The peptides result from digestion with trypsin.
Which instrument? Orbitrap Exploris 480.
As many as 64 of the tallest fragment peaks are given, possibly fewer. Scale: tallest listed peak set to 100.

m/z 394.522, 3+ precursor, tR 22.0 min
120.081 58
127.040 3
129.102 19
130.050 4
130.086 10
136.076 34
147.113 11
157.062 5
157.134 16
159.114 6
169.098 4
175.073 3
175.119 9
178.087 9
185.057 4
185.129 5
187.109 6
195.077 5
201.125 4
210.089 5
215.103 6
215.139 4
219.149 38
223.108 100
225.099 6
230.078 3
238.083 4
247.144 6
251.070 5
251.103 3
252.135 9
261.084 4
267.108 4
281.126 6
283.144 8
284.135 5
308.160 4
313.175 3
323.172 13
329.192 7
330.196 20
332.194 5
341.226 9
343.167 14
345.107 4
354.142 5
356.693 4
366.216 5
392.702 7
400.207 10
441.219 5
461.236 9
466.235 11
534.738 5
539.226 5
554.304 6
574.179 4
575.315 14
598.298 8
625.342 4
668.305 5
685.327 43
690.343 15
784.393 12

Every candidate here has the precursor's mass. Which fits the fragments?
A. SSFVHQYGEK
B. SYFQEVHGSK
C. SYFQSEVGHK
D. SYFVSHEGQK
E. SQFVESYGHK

D

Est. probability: 99%
Matched peaks: Imm-F 120.081, y1-H2O+ 129.102, y1-NH3+ 130.086, Imm-Y 136.076, y1+ 147.113, internal VS-CO 159.114, internal VS-H2O 169.098, internal VS 187.109, internal FV-CO 219.149, a2+ 223.108, internal SH 225.099, internal FV 247.144, b2+ 251.103, internal HE 267.108, y3+ 332.194, y6++ 343.167, internal SHE 354.142, y7++ 392.702, y4+ 461.236, y8++ 466.235, y5+ 598.298, y6-NH3+ 668.305, y6+ 685.327, y7+ 784.393